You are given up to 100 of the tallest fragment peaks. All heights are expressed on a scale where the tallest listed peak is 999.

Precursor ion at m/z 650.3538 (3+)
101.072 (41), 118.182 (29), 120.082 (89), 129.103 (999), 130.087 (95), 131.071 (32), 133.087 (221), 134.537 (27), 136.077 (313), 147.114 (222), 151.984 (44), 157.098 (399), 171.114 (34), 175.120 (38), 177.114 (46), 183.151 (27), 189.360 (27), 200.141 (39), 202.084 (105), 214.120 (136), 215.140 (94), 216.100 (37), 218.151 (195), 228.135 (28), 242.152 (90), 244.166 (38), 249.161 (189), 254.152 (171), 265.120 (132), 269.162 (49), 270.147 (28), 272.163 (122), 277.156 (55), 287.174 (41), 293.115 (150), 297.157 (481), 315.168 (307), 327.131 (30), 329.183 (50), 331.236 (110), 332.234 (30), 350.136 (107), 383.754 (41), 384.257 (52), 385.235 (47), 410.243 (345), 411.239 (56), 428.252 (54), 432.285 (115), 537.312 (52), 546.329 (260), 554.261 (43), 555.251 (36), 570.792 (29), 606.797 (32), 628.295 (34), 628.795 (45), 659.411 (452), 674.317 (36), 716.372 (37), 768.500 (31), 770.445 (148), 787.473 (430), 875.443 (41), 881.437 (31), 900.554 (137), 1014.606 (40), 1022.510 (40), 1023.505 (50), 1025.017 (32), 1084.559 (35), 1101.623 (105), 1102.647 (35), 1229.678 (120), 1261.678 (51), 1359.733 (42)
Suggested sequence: (+43.01)-IGTIYEGASNIQLNTIAK
Assignment confidence: confident, 99%
Modified residues: carbamylation on the N-terminus; Elemental formula: C85H141N23O29; Cleavages seen: 15 of 17; Source protein: Short/branched chain specific acyl-CoA dehydrogenase, mitochondrial (ACADSB, P45954); Protein positions: 409-426; Protein's organism: Homo sapiens; Measured neutral mass: 1948.040 Da; Order not shown by the fragments: Y5-E6, G7-A8
Assigned peaks: 101.072 imm Q, 129.103 a1, 130.087 y1-NH3, 136.077 imm Y, 147.114 y1, 157.098 b1, 200.141 y2-H2O, 202.084 SN internal, 214.120 b2, 215.140 TI internal, 216.100 NT internal, 218.151 y2, 228.135 NI internal, 242.152 IQ internal, 249.161 IY-CO internal, 254.152 GTI-H2O internal, 265.120 YE-CO internal, 272.163 GTI internal, 277.156 IY internal, 287.174 a3, 293.115 YE internal, 297.157 b3-H2O, 315.168 b3, 329.183 LNT internal, 331.236 y3, 350.136 YEG internal, 385.235 y7-H2O^2, 410.243 b4-H2O, 428.252 b4, 432.285 y4, 546.329 y5, 659.411 y6, 770.445 y7-NH3, 787.473 y7, 900.554 y8, 1014.606 y9, 1101.623 y10, 1229.678 y12

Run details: The specimen is from Homo sapiens. The peptides come from proteins digested with trypsin. Peptide fragmentation: HCD.